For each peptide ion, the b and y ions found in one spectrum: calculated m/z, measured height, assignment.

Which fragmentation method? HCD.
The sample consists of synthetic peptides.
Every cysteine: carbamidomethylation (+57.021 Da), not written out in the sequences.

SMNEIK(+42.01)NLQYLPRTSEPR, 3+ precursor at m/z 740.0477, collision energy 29
[
1) {822.447, 100%} y13++
2) {737.394, 59%} y12++
3) {878.989, 51%} y14++
4) {1000.532, 36%} y16++
5) {272.172, 33%} y2
6) {943.510, 25%} y15++
7) {623.831, 16%} y10++
8) {462.165, 13%} b4
9) {680.373, 13%} y11++
10) {219.080, 10%} b2
11) {559.801, 9%} y9++
12) {333.123, 8%} b3
13) {421.728, 8%} y7++
14) {478.270, 6%} y8++
15) {175.119, 4%} y1
16) {575.249, 2%} b5
]

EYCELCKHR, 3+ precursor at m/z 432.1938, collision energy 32
[
1) {501.734, 100%} y7++
2) {312.178, 96%} y2
3) {600.303, 76%} y4
4) {175.119, 71%} y1
5) {440.273, 53%} y3
6) {713.388, 48%} y5
7) {357.197, 42%} y5++
8) {421.719, 36%} y6++
9) {300.655, 31%} y4++
10) {842.430, 15%} y6
11) {583.266, 10%} y8++
12) {453.144, 5%} b3
13) {156.593, 4%} y2++
]

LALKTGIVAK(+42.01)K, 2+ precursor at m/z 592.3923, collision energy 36
[
1) {758.477, 100%} y7
2) {317.218, 68%} y2
3) {185.128, 57%} b2
4) {657.429, 47%} y6
5) {147.113, 45%} y1
6) {388.255, 44%} y3
7) {886.572, 40%} y8
8) {487.324, 29%} y4
9) {443.790, 28%} y8++
10) {999.656, 16%} y9
11) {535.850, 13%} y10++
12) {697.461, 12%} b7
13) {527.355, 11%} b5
14) {500.332, 6%} y9++
15) {584.377, 5%} b6
16) {426.307, 3%} b4
17) {600.408, 3%} y5
18) {867.566, 3%} b9
]

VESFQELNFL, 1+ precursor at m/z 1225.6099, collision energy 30
[
1) {720.320, 100%} b6
2) {229.118, 83%} b2
3) {591.277, 76%} b5
4) {316.150, 58%} b3
5) {1094.515, 52%} b9
6) {833.404, 34%} b7
7) {463.219, 29%} b4
8) {279.170, 26%} y2
]

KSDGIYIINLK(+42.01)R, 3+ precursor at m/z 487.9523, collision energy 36
[
1) {572.352, 100%} y4
2) {685.436, 58%} y5
3) {664.330, 45%} b6
4) {501.267, 28%} b5
5) {458.309, 24%} y3
6) {777.414, 23%} b7
7) {175.119, 18%} y1
8) {345.224, 16%} y2
9) {798.520, 10%} y6
10) {331.161, 4%} b3
11) {388.183, 3%} b4
12) {216.134, 2%} b2
13) {890.498, 1%} b8
]

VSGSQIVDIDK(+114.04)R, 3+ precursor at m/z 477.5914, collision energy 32
[
1) {760.395, 100%} y5
2) {859.463, 53%} y6
3) {532.284, 41%} y3
4) {645.368, 31%} y4
5) {417.257, 25%} y2
6) {459.220, 20%} b5
7) {572.304, 15%} b6
8) {972.547, 14%} y7
9) {187.108, 9%} b2
10) {175.119, 7%} y1
11) {786.399, 3%} b8
12) {323.188, 2%} y4++
13) {331.161, 2%} b4
14) {666.349, 2%} y11++
15) {244.129, 1%} b3
16) {380.701, 1%} y5++
17) {430.235, 1%} y6++
]

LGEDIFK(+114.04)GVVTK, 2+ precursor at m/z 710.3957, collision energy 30
[
1) {892.525, 100%} y7
2) {503.319, 62%} y5
3) {415.182, 54%} b4
4) {248.160, 45%} y2
5) {745.457, 45%} y6
6) {653.854, 33%} y11++
7) {1120.636, 33%} y9
8) {347.229, 30%} y3
9) {1005.609, 28%} y8
10) {171.113, 21%} b2
11) {147.113, 19%} y1
12) {300.155, 16%} b3
13) {1306.700, 13%} y11
14) {917.473, 12%} b7
15) {625.343, 11%} y10++
16) {528.266, 10%} b5
17) {1073.563, 10%} b9
18) {1172.631, 10%} b10
19) {560.822, 9%} y9++
20) {675.335, 7%} b6
21) {446.297, 5%} y4
22) {446.766, 5%} y7++
23) {537.285, 5%} b9++
24) {1249.679, 5%} y10
25) {974.494, 4%} b8
]

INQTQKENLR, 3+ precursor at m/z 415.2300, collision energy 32
[
1) {531.289, 100%} y4
2) {659.383, 79%} y5
3) {888.490, 68%} y7
4) {402.246, 53%} y3
5) {565.799, 51%} y9++
6) {787.442, 49%} y6
7) {175.119, 38%} y1
8) {444.749, 27%} y7++
9) {288.203, 15%} y2
10) {228.134, 12%} b2
11) {330.195, 11%} y5++
12) {508.778, 11%} y8++
13) {394.225, 3%} y6++
14) {1016.548, 1%} y8
]

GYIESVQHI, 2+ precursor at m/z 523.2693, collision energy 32
[
1) {269.161, 100%} y2
2) {712.362, 81%} y6
3) {583.320, 67%} y5
4) {221.092, 60%} b2
5) {825.446, 38%} y7
6) {397.219, 17%} y3
7) {334.176, 12%} b3
8) {496.288, 11%} y4
9) {132.102, 7%} y1
10) {413.227, 5%} y7++
]

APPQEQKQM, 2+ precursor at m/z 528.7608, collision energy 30
[
1) {888.424, 100%} y7
2) {493.242, 98%} y8++
3) {169.097, 45%} b2
4) {444.716, 35%} y7++
5) {278.117, 7%} y2
6) {406.212, 7%} y3
7) {779.405, 7%} b7
8) {663.313, 6%} y5
9) {150.058, 5%} y1
10) {651.310, 5%} b6
11) {454.235, 4%} b8++
12) {534.270, 4%} y4
13) {791.372, 4%} y6
14) {266.150, 3%} b3
15) {394.208, 3%} b4
16) {523.251, 3%} b5
17) {907.463, 2%} b8
18) {390.206, 1%} b7++
]

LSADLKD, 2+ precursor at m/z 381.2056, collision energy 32
[
1) {262.140, 100%} y2
2) {648.320, 63%} y6
3) {375.224, 49%} y3
4) {201.123, 31%} b2
5) {561.288, 26%} y5
6) {387.187, 21%} b4
7) {490.251, 15%} y4
8) {134.045, 4%} y1
]

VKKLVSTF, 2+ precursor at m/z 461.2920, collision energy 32
[
1) {166.086, 100%} y1
2) {694.413, 44%} y6
3) {267.134, 39%} y2
4) {822.508, 26%} y7
5) {469.350, 25%} b4
6) {568.418, 17%} b5
7) {411.758, 15%} y7++
8) {756.498, 13%} b7
9) {228.171, 10%} b2
10) {655.450, 10%} b6
11) {356.266, 7%} b3
12) {354.166, 5%} y3
]

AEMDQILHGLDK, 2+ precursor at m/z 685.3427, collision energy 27
[
1) {585.303, 100%} y10++
2) {201.087, 75%} b2
3) {682.388, 54%} y6
4) {432.245, 50%} y4
5) {569.304, 50%} y5
6) {1038.558, 42%} y9
7) {1169.598, 39%} y10
8) {795.472, 29%} y7
9) {147.113, 22%} y1
10) {262.140, 21%} y2
11) {923.531, 21%} y8
12) {649.824, 20%} y11++
13) {688.297, 19%} b6
14) {519.783, 18%} y9++
15) {1223.573, 18%} b11
16) {938.440, 17%} b8
17) {447.154, 15%} b4
18) {575.213, 14%} b5
19) {1108.546, 13%} b10
20) {801.381, 9%} b7
21) {332.127, 8%} b3
22) {995.461, 7%} b9
23) {375.224, 6%} y3
24) {462.269, 6%} y8++
]